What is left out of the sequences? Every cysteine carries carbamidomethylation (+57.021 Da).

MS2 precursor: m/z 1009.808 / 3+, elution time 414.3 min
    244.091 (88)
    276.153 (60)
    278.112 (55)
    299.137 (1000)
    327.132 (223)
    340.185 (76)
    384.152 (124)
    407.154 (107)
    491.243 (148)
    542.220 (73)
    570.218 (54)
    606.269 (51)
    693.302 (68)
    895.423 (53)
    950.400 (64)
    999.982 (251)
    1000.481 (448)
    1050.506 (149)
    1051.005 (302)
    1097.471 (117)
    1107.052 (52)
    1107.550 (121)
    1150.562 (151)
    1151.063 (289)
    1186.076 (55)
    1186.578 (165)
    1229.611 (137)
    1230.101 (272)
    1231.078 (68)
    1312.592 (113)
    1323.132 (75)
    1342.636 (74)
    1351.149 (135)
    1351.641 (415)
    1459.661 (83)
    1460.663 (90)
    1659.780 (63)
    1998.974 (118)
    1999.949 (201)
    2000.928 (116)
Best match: YYGGESASLTPLESLFSKFEQSDTNEK
Confidence: very high
Alternatives: nothing close
Calculated mass: 3026.4033 Da
Bonds covered: 17 of 26
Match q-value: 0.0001
Protein: Rab GDP dissociation inhibitor (TRIADDRAFT_35792, B3RUT3)
Order taken from the database: G4-E5, P11-E13, S14-L15, S17-K18, E20-Q21, T24-N25, E26-K27
Fragment matches:
    244.091 (88) = int(NE)
    276.153 (60) = y2
    278.112 (55) = int(YGG)
    299.137 (1000) = a2
    327.132 (223) = b2
    340.185 (76) = int(PLE)
    384.152 (124) = b3
    407.154 (107) = int(YGGE)
    491.243 (148) = y4
    542.220 (73) = a5
    570.218 (54) = b5
    606.269 (51) = y5
    693.302 (68) = y6
    895.423 (53) = ?
    950.400 (64) = y8
    999.982 (251) = y17^2
    1000.481 (448) = y17^2 iso1
    1050.506 (149) = y18^2
    1051.005 (302) = y18^2 iso1
    1097.471 (117) = y9
    1107.052 (52) = y19^2
    1107.550 (121) = y19^2 iso1
    1150.562 (151) = y20^2
    1151.063 (289) = y20^2 iso1
    1186.076 (55) = y21^2
    1186.578 (165) = ?
    1229.611 (137) = y22^2
    1230.101 (272) = ?
    1231.078 (68) = ?
    1312.592 (113) = y11
    1323.132 (75) = ?
    1342.636 (74) = y25-NH3^2
    1351.149 (135) = y25^2
    1351.641 (415) = y25^2 iso1
    1459.661 (83) = y12
    1460.663 (90) = y12 iso1
    1659.780 (63) = y14
    1998.974 (118) = y17
    1999.949 (201) = ?
    2000.928 (116) = ?

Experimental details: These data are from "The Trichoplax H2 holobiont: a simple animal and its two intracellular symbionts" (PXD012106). The biological material was derived from Trichoplax sp. H2. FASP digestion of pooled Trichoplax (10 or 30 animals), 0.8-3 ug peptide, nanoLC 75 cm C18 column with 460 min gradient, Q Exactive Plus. The sample: material: whole animals. Peptides were generated by digestion with trypsin. Method used for fragmentation: HCD.